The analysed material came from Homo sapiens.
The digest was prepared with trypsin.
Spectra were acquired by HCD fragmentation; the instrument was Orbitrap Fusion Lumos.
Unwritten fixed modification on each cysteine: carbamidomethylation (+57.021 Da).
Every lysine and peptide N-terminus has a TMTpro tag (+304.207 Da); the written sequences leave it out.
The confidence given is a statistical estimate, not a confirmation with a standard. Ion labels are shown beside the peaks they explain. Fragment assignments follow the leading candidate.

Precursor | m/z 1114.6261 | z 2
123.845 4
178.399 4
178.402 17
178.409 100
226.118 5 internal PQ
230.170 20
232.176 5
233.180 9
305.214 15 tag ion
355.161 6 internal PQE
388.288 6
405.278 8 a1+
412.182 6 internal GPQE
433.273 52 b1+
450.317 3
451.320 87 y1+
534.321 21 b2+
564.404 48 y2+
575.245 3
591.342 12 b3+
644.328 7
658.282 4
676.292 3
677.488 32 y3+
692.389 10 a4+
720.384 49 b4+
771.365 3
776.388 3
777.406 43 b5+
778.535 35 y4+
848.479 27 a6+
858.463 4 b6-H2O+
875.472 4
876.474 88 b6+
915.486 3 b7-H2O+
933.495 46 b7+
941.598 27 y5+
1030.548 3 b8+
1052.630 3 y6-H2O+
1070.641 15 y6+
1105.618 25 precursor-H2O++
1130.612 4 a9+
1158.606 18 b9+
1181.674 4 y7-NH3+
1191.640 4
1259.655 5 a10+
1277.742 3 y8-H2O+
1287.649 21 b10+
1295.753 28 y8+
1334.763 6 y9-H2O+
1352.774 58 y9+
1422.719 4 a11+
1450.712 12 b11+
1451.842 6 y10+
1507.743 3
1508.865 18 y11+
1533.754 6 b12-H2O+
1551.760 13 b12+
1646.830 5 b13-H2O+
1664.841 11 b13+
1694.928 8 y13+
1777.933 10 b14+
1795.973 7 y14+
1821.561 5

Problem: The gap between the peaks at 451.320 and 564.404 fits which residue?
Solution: The observed gap, 113.084, agrees with the residue mass of leucine or isoleucine (L/I), 113.084.

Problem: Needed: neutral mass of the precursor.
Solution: In daltons, 2227.238, from (m/z − 1.00728) × 2.

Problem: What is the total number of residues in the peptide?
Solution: 15 residues long.

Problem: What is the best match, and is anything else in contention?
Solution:
- QTGEGVGPQEYTLLK: confident

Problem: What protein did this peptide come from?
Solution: Leucine--tRNA ligase, cytoplasmic (LARS1, Q9P2J5), residues 254 to 268.